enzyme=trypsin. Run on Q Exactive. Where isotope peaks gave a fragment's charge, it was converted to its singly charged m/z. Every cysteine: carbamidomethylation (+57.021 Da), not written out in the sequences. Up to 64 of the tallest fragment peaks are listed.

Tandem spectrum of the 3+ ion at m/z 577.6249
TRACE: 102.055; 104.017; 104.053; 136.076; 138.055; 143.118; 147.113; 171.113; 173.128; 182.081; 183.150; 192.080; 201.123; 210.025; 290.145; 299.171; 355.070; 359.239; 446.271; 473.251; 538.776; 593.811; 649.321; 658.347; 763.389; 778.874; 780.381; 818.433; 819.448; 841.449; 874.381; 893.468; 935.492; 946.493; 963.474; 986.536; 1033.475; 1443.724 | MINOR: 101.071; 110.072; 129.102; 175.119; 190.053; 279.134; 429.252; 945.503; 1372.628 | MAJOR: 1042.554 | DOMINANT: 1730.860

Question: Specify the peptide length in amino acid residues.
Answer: Residue count: 15.

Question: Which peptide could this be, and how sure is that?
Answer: MRQEAEEGGIRDIAR - firm

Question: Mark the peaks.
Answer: prec = 1730.860; y_1 = 175.119; b_12 = 1372.628; Imm-Q = 101.071; y_8^2 = 429.252; y_12-H2O^2 = 649.321; Imm-M = 104.053; y_9 = 986.536; Imm-E = 102.055; y_13 = 1443.724; b_14^2 = 778.874; y_11^2 = 593.811; y_3 = 359.239; b_7 = 874.381

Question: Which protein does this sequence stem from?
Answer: Present in the outer mitochondrial membrane proteome 10 (Tb11.01.4740, Q382L8), residues 477 to 491.

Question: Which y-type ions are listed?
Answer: y1, y3, y8, y9, y11 and y13.

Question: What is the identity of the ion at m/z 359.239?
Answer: mz=359.239; ion=y_3; description=the last 3 residues (IAR), charge 1+

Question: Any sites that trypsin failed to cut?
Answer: 2, C-terminal to R2 and R11.